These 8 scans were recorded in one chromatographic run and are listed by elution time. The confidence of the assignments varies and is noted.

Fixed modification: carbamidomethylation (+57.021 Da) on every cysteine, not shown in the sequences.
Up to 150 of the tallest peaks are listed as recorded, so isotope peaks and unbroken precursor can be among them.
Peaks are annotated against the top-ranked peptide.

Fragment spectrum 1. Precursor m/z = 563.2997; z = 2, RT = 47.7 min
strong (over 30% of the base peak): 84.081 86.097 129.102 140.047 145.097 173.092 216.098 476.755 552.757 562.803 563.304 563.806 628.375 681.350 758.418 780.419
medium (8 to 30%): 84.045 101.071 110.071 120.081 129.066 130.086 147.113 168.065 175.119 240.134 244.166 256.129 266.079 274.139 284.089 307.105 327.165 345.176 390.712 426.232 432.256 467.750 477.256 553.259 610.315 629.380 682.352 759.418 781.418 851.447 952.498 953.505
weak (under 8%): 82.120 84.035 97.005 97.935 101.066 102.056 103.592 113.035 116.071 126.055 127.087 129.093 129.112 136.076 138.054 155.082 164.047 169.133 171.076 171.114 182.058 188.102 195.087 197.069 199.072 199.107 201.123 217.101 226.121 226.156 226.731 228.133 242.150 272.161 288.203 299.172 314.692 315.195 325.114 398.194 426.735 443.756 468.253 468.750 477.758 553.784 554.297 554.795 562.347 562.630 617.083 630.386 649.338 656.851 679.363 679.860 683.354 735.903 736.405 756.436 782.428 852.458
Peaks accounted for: Imm-K-NH3 = 84.081, Imm-F = 120.081, Imm-R = 129.112, a2+ = 145.097, b2-H2O+ = 155.082, b2+ = 173.092, y1+ = 175.119, int(AVA) = 242.150, b3-H2O+ = 256.129, int(TAV) = 272.161, b3+ = 274.139, b4-H2O+ = 327.165, b4+ = 345.176, y6++ = 390.712, y7++ = 426.232, y7++ 13C = 426.735, y8-H2O++ = 467.750, y8-H2O++ 13C = 468.253, y8++ = 476.755, y8++ 13C = 477.256, y8++ 13C2 = 477.758, y4+ = 610.315, y5+ = 681.350, y5+ 13C = 682.352, y5+ 13C2 = 683.354, y6+ = 780.419, y6+ 13C = 781.418, y6+ 13C2 = 782.428, y7+ = 851.447, y7+ 13C = 852.458, y8+ = 952.498, y8+ 13C = 953.505
Assignment: TATAVAFCKR via the M+1 peak
How sure: 99%
Molecular formula: C48H81N15O14S
From protein: Small ribosomal subunit protein uS9 (NEMVEDRAFT_v1g245162, A7SGN4)
Taxon: Nematostella vectensis

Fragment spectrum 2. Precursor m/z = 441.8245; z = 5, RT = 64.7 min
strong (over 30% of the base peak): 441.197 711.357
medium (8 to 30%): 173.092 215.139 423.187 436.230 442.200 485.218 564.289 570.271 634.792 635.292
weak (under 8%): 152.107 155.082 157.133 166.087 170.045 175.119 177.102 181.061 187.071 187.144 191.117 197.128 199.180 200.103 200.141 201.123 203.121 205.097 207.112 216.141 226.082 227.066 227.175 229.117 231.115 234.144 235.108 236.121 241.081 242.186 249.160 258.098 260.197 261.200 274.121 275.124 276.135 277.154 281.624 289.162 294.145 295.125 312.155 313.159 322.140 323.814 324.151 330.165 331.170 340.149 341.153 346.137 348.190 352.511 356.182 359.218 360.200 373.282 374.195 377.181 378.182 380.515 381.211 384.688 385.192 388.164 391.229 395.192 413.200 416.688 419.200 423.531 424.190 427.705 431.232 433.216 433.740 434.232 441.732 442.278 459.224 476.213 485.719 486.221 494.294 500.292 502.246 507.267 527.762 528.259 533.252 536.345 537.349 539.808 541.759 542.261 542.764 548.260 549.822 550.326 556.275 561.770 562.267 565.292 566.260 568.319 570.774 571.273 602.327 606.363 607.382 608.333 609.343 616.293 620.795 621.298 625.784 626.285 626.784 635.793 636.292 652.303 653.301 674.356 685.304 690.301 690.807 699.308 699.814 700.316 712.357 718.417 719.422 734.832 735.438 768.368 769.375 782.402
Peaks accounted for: y3++ = 187.144, y2-H2O+ = 242.186, y2+ = 260.197, y2+ 13C = 261.200, b2+ = 275.124, int(TDL-H2O) = 312.155, int(TDL-H2O) 13C = 313.159, b8+++ = 323.814, b8+++ 13C = 324.151, int(TDL) = 330.165, int(TDL) 13C = 331.170, int(AYI) = 348.190, b3-H2O+ = 356.182, y3+ = 373.282, b3+ = 374.195, b6++ = 377.181, b10+++ = 380.515, b11+++ = 423.531, b7++ = 427.705, b8-H2O++ = 476.213, b8++ = 485.218, b8++ 13C = 485.719, b8++ 13C2 = 486.221, b4+ = 502.246, b9-NH3++ = 533.252, y4+ = 536.345, y4+ 13C = 537.349, b9++ = 541.759, b9++ 13C = 542.261, b9++ 13C2 = 542.764, b10++ = 570.271, b10++ 13C = 570.774, b10++ 13C2 = 571.273, y5+ = 607.382, b5+ = 616.293, b11-H2O++ = 625.784, b11-H2O++ 13C = 626.285, b11-H2O++ 13C2 = 626.784, b11++ = 634.792, b11++ 13C = 635.292, b11++ 13C2 = 635.793, b11++ 13C3 = 636.292, b12-H2O++ = 690.301, b12-H2O++ 13C = 690.807, b12++ = 699.308, b12++ 13C = 699.814, b12++ 13C2 = 700.316, y6-NH3+ = 718.417, y6-NH3+ 13C = 719.422, b13++ = 734.832, y6+ = 735.438
Assignment: HHVQNHTDLGEEAQAYILK via the M+2 peak
How sure: 99%
Molecular formula: C96H147N29O31
From protein: GTP:AMP phosphotransferase, mitochondrial (NEMVEDRAFT_v1g184404, A7S170)
Taxon: Nematostella vectensis

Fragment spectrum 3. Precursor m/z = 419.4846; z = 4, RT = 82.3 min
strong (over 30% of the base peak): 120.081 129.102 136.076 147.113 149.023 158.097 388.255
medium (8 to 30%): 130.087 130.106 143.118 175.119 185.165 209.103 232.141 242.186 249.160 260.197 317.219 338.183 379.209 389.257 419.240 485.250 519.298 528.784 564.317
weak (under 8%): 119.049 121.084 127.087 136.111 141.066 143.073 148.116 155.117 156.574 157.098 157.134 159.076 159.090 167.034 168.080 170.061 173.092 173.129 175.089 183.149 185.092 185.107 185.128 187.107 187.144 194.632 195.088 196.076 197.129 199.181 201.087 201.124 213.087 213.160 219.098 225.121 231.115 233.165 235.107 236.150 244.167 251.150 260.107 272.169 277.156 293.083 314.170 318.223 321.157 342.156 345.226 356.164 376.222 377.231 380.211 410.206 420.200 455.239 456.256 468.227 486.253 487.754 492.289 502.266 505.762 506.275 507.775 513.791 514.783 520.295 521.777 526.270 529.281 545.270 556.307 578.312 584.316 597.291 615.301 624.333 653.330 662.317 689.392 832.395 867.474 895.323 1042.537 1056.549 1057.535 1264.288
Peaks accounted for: y1-H2O+ = 129.102, y1-NH3+ = 130.087, y1-H2O+ 13C = 130.106, y1+ = 147.113, y1+ 13C = 148.116, y4++ = 194.632, b2+ = 242.186, int(MAG) = 260.107, y2+ = 260.197, int(LAE) = 314.170, y3+ = 317.219, y3+ 13C = 318.223, y4+ = 388.255, y4+ 13C = 389.257, int(EDKL) = 486.253, y5-NH3+ = 502.266, y5+ = 519.298, b9++ = 528.784, b9++ 13C = 529.281, b10++ = 578.312, b5-H2O+ = 597.291, b5+ = 615.301, b9+ = 1056.549
Assignment: IKEEDKLAEVMAGLK via the M+1 peak
How sure: 99%
Molecular formula: C73H128N18O24S
From protein: Structural maintenance of chromosomes protein (NEMVEDRAFT_v1g106520, A7S6N1)
Taxon: Nematostella vectensis

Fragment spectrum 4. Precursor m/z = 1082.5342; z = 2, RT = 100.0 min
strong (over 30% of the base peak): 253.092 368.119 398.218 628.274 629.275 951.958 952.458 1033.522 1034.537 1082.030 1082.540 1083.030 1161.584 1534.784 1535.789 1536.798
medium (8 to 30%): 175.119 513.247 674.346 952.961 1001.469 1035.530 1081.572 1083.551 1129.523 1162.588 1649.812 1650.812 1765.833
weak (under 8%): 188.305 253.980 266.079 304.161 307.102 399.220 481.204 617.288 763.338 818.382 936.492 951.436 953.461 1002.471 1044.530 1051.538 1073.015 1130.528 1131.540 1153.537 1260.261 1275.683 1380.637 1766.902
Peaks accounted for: y1+ = 175.119, int(HD) = 253.092, y2+ = 304.161, int(HDD) = 368.119, b3+ = 398.218, b3+ 13C = 399.220, int(LHDD) = 481.204, b4+ = 513.247, int(PYVQE) = 617.288, b5+ = 628.274, b5+ 13C = 629.275, y5+ = 674.346, b8+ = 1001.469, b8+ 13C = 1002.471, y8+ = 1033.522, prec-NH3++ = 1073.015, b9+ = 1129.523, b9+ 13C = 1130.528, b9+ 13C2 = 1131.540, y9+ = 1161.584, y9+ 13C = 1162.588, y12+ = 1534.784, y12+ 13C = 1535.789, y12+ 13C2 = 1536.798, y13+ = 1649.812, y13+ 13C = 1650.812
Assignment: FLHDDPYIQPYVQEIER via the M+2 peak
How sure: 99%
Molecular formula: C100H144N24O30
From protein: 1,4-alpha-glucan branching enzyme (NEMVEDRAFT_v1g165393, A7S1S6)
Taxon: Nematostella vectensis

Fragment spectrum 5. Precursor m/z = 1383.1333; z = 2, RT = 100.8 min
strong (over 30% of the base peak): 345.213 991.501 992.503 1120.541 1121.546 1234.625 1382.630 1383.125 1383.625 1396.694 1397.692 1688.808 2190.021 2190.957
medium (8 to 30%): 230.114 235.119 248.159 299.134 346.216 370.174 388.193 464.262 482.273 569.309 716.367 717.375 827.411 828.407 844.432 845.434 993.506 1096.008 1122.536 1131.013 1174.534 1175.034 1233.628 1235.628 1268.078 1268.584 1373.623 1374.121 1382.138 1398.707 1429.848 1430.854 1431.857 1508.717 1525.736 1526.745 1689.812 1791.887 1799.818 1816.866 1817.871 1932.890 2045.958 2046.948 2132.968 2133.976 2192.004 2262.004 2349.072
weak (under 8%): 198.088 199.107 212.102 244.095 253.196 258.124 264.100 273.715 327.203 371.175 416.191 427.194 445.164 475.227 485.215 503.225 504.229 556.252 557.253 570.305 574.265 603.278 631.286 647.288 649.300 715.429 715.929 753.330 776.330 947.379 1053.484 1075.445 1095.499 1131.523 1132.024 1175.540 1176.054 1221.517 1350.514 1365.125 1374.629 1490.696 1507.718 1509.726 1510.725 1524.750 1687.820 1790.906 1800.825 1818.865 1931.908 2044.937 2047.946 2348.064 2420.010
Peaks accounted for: int(PT) = 199.107, b3-H2O+ = 212.102, b3+ = 230.114, int(HP) = 235.119, int(DQ) = 244.095, y2+ = 248.159, int(AW) = 258.124, y3-H2O+ = 327.203, y3+ = 345.213, y3+ 13C = 346.216, b4+ = 416.191, y4-H2O+ = 464.262, a5+ = 475.227, y4+ = 482.273, b5-H2O+ = 485.215, b5+ = 503.225, b5+ 13C = 504.229, b6-H2O+ = 556.252, b6-H2O+ 13C = 557.253, y5+ = 569.309, b6+ = 574.265, b7+ = 631.286, y6+ = 716.367, y6+ 13C = 717.375, y7-NH3+ = 827.411, y7+ = 844.432, y7+ 13C = 845.434, b10+ = 947.379, y8+ = 991.501, y8+ 13C = 992.503, y8+ 13C2 = 993.506, b11+ = 1075.445, y18++ = 1095.499, y18++ 13C = 1096.008, y9+ = 1120.541, y9+ 13C = 1121.546, y19++ = 1131.013, y19++ 13C = 1131.523, y19++ 13C2 = 1132.024, y20++ = 1174.534, y20++ 13C = 1175.034, y20++ 13C2 = 1175.540, y10+ = 1233.628, y10+ 13C = 1234.625, y10+ 13C2 = 1235.628, b13-NH3+ = 1350.514, prec-NH3++ = 1373.623, prec-NH3++ 13C = 1374.121, prec-NH3++ 13C2 = 1374.629, y11+ = 1396.694, y11+ 13C = 1397.692, y11+ 13C2 = 1398.707, y12-H2O+ = 1507.718, y12-NH3+ = 1508.717, y12-NH3+ 13C = 1509.726, y12-NH3+ 13C2 = 1510.725, y12+ = 1525.736, y12+ 13C = 1526.745, y13+ = 1688.808, y13+ 13C = 1689.812, y14-NH3+ = 1799.818, y14-NH3+ 13C = 1800.825, y14+ = 1816.866, y14+ 13C = 1817.871, y14+ 13C2 = 1818.865, y15+ = 1931.908, y16+ = 2045.958, y16+ 13C = 2046.948, y16+ 13C2 = 2047.946, y17+ = 2132.968, y17+ 13C = 2133.976, y18+ = 2190.021, y20+ = 2348.064, y20+ 13C = 2349.072
Assignment: TGAWSAGSNDQYQ(+0.98)YLEFQFSHPTK via the M+2 peak
How sure: 90%
Molecular formula: C125H171N31O41
From protein: Uncharacterized protein (NEMVEDRAFT_v1g247592, A7SV43)
Taxon: Nematostella vectensis

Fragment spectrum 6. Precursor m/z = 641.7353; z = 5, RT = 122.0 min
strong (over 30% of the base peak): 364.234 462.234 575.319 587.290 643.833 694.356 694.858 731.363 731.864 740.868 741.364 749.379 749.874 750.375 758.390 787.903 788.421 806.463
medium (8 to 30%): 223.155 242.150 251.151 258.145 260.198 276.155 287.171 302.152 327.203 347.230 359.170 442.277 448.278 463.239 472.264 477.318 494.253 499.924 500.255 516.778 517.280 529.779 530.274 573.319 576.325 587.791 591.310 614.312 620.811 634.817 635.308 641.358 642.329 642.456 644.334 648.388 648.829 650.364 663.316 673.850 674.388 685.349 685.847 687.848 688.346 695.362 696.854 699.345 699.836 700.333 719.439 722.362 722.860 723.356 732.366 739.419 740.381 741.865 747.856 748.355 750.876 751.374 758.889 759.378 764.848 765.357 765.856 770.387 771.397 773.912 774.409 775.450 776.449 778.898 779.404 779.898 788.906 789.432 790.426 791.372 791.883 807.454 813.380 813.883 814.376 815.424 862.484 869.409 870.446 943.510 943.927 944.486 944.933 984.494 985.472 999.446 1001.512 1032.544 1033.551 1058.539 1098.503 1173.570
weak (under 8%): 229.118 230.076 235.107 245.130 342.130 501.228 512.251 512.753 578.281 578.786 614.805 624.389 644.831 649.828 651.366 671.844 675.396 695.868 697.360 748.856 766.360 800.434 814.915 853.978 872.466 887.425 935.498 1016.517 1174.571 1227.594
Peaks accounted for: int(IH-CO) = 223.155, int(LD) = 229.118, int(FS) = 235.107, int(IQ) = 242.150, int(IH) = 251.151, y2+ = 260.198, y3+ = 347.230, b3+ = 364.234, y4+ = 448.278, y9++ = 472.264, b4+ = 477.318, y10++ = 529.779, y11-H2O++ = 578.281, y11-NH3++ = 578.786, y11++ = 587.290, y11++ 13C = 587.791, b10++ = 614.312, b5+ = 624.389, y12-H2O++ = 634.817, y12-NH3++ = 635.308, y12++ = 643.833, y12++ 13C = 644.334, y12++ 13C2 = 644.831, y6+ = 648.388, y13-H2O++ = 685.349, y13-H2O++ 13C = 685.847, b11++ = 687.848, b11++ 13C = 688.346, y13++ = 694.356, y13++ 13C = 694.858, y13++ 13C2 = 695.362, y13++ 13C3 = 695.868, y7+ = 719.439, b12-H2O++ = 722.362, b12-H2O++ 13C = 722.860, b12-H2O++ 13C2 = 723.356, b12++ = 731.363, b12++ 13C = 731.864, b12++ 13C2 = 732.366, b6+ = 739.419, y20+++ = 740.381, y14-H2O++ = 749.379, y14-NH3++ = 749.874, y14-NH3++ 13C = 750.375, y14-NH3++ 13C2 = 750.876, y14-NH3++ 13C3 = 751.374, y14++ = 758.390, y14++ 13C = 758.889, b13-H2O++ = 778.898, b13-NH3++ = 779.404, b13++ = 787.903, y8+ = 806.463, y15++ = 814.915, y15++ 13C = 815.424, b7+ = 870.446, y9+ = 943.510, b8+ = 984.494, y10+ = 1058.539, y11+ = 1173.570, y11+ 13C = 1174.571
Assignment: LIHIFDMNKDFSLIQTLDDHSASITSIK via the M+2 peak
How sure: 98%
Molecular formula: C143H228N36O45S
From protein: Uncharacterized protein (NEMVEDRAFT_v1g197947, A7RJA9)
Taxon: Nematostella vectensis

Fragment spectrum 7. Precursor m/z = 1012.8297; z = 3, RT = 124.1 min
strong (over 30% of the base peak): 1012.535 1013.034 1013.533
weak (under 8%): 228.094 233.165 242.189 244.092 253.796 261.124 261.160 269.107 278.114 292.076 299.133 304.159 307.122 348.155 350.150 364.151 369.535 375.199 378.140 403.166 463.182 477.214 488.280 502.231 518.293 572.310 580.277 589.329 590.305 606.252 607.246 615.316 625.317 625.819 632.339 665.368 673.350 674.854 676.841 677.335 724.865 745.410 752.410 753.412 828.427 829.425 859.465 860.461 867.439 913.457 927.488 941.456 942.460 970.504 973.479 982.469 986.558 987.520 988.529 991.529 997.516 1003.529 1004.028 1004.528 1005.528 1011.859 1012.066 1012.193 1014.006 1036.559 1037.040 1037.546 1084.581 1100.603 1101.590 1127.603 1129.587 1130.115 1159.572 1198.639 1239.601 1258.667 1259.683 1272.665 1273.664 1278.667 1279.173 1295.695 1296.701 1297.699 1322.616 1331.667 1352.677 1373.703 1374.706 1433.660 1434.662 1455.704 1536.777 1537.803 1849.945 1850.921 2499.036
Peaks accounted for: y5+ = 518.293, y6+ = 665.368, b13++ = 724.865, y7+ = 828.427, y7+ 13C = 829.425, y8+ = 927.488, b9+ = 986.558, y10+ = 1127.603, y11+ = 1198.639, y12-NH3+ = 1278.667, y12+ = 1295.695, y12+ 13C = 1296.701, y12+ 13C2 = 1297.699, b24-NH3++ = 1322.616, y13+ = 1455.704
Assignment: TVLKQDSTLFEADMCPASLVYFGSNIK via the M+2 peak
How sure: 60%
Runners-up: TVLKQ(+0.98)DSTLFEADMCPASLVYFGSNIK via the M+1 peak, probability 30%
The 1 Da shift has two readings: isotope or deamidation.
From protein: UBX domain-containing protein (NEMVEDRAFT_v1g236653, A7RUJ0)
Taxon: Nematostella vectensis

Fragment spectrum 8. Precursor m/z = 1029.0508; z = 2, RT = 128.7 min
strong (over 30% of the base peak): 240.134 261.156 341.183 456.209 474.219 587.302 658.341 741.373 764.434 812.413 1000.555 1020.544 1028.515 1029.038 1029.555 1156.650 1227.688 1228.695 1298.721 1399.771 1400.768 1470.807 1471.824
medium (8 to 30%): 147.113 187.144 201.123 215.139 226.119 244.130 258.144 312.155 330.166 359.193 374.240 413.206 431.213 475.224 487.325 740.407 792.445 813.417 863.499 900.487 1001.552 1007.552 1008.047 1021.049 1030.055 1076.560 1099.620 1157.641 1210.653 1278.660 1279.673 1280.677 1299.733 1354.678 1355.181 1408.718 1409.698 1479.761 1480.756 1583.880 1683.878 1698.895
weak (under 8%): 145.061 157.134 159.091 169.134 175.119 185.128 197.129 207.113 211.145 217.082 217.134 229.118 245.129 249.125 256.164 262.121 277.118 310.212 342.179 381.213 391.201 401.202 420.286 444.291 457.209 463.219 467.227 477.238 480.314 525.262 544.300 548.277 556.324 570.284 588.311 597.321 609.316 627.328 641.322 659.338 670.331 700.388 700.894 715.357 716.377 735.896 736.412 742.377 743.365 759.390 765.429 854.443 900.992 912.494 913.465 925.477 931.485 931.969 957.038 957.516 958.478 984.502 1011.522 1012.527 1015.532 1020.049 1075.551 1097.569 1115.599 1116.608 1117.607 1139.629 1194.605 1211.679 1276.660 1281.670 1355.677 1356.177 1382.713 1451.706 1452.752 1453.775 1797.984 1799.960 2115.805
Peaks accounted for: b1+ = 145.061, y1+ = 147.113, int(IA-CO) = 157.134, int(IA) = 185.128, int(LT-CO) = 187.144, int(LT-H2O) = 197.129, int(DI-CO) = 201.123, int(LT) = 215.139, int(TD) = 217.082, int(DI) = 229.118, b2-H2O+ = 240.134, y2-NH3+ = 244.130, b2+ = 258.144, y2+ = 261.156, int(LTD-H2O) = 312.155, int(LTD) = 330.166, b3-H2O+ = 341.183, b3+ = 359.193, y3+ = 374.240, int(NYL) = 391.201, int(TDIA) = 401.202, b4-H2O+ = 456.209, b4-H2O+ 13C = 457.209, b4+ = 474.219, b4+ 13C = 475.224, y4+ = 487.325, b5+ = 587.302, b5+ 13C = 588.311, b6+ = 658.341, y13++ = 700.388, y13++ 13C = 700.894, b7-H2O+ = 741.373, b7-H2O+ 13C = 742.377, b7+ = 759.390, y6+ = 764.434, y15++ = 792.445, b8-H2O+ = 812.413, b8-H2O+ 13C = 813.417, y7+ = 863.499, y17++ = 900.487, y17++ 13C = 900.992, y18++ = 957.038, b10+ = 958.478, y8+ = 1000.555, y8+ 13C = 1001.552, prec-H2O++ = 1020.049, prec-NH3++ = 1020.544, prec-NH3++ 13C = 1021.049, y9+ = 1099.620, y10-NH3+ = 1139.629, y10+ = 1156.650, b12+ = 1194.605, y11-NH3+ = 1210.653, y11+ = 1227.688, y11+ 13C = 1228.695, y12+ = 1298.721, y12+ 13C = 1299.733, y13+ = 1399.771, y13+ 13C = 1400.768, y14-NH3+ = 1453.775, y14+ = 1470.807, y15+ = 1583.880, b16+ = 1683.878, y17+ = 1799.960
Assignment: (+43.01)-TLTDIATAAGVHVNYLINK
How sure: 90%
Molecular formula: C91H149N25O29
Error: -4.0 ppm
From protein: Adenosine kinase (NEMVEDRAFT_v1g163941, A7RXR7)
Taxon: Nematostella vectensis

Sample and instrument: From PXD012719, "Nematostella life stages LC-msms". In terms of species, the sample is from Nematostella vectensis. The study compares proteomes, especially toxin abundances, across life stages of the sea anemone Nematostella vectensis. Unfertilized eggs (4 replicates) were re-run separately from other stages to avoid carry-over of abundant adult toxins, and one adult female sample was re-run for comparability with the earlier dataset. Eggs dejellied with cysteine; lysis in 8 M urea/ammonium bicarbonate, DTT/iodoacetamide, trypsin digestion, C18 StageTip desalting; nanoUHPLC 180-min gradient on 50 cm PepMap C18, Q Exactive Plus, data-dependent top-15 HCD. The enzyme used for digestion was trypsin. Fragmentation | HCD.